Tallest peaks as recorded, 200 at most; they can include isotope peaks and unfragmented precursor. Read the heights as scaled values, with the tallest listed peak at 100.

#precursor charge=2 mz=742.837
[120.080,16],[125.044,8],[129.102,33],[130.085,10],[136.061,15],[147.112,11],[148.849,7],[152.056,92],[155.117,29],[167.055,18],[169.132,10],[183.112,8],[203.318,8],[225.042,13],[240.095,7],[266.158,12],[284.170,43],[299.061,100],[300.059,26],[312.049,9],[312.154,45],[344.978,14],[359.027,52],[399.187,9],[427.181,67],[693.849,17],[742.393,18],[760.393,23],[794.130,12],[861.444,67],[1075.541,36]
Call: S(+79.97)LEDVTAEYIHK (very high)
Modifications: phosphorylation on S1
Intensity explained: 45%
Bond coverage: 5 of 11
Source protein: Ankycorbin (RAI14, Q9P0K7)
Protein's organism: Homo sapiens
Order taken from the database: S1-E3, D4-V5, A7-I10
Matched peaks:
mz,ion
129.102,y1-H2O
130.085,y1-NH3
147.112,y1
183.112,b2-H3PO4
266.158,y2-H2O
284.170,y2
312.154,b3-H3PO4
427.181,b4-H3PO4
693.849,precursor-H3PO4^2+
760.393,y6
861.444,y7
1075.541,y9

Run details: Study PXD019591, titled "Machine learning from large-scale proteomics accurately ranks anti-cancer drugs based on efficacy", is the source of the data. The analysed material came from Homo sapiens. Sample conditions: material: cancer cell line. The peptides come from proteins digested with trypsin. The data come from Q Exactive Plus.